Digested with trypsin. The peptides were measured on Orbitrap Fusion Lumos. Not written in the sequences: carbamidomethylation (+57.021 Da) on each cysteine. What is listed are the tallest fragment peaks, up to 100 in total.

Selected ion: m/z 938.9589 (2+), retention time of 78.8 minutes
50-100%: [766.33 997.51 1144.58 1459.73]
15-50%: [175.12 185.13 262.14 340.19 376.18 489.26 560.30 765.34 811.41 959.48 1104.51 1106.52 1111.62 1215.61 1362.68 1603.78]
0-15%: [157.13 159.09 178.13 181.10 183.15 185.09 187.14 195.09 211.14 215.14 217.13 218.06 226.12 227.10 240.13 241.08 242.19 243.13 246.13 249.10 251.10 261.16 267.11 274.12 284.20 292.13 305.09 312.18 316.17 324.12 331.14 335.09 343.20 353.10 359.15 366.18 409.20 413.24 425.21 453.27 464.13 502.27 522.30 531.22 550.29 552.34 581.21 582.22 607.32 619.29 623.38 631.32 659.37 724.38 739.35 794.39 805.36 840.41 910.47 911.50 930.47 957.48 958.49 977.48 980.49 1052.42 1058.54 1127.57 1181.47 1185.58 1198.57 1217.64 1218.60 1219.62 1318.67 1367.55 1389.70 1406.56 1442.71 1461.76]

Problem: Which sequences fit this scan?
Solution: {"ICGSPFAFSVSANLNHR": "99%"}

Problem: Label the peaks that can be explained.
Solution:
m/z 175.12: y1+
m/z 312.18: y2+
m/z 724.38: y6+
m/z 811.41: y7+
m/z 910.47: y8+
m/z 997.51: y9+
m/z 1144.58: y10+
m/z 1215.61: y11+
m/z 1362.68: y12+
m/z 1459.73: y13+
m/z 1603.78: y15+
m/z 274.12: b2+
m/z 331.14: b3+
m/z 409.20: y3-NH3+
m/z 794.39: y7-NH3+
m/z 980.49: y9-NH3+
m/z 1127.57: y10-NH3+
m/z 1442.71: y13-NH3+
m/z 246.13: a2+
m/z 305.09: internal CGS
m/z 316.17: internal PFA
m/z 366.18: internal FAF

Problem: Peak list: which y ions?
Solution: y1, y2, y6, y7, y8, y9, y10, y11, y12, y13 and y15.

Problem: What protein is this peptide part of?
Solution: Uncharacterized protein (g.16397, A0A1B6FN05, Cuerna arida), residues 280 to 296.

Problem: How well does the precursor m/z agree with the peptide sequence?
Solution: Using the theoretical m/z of 938.9598, one obtains an error of -0.9 ppm.

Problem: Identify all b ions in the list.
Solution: b2 and b3.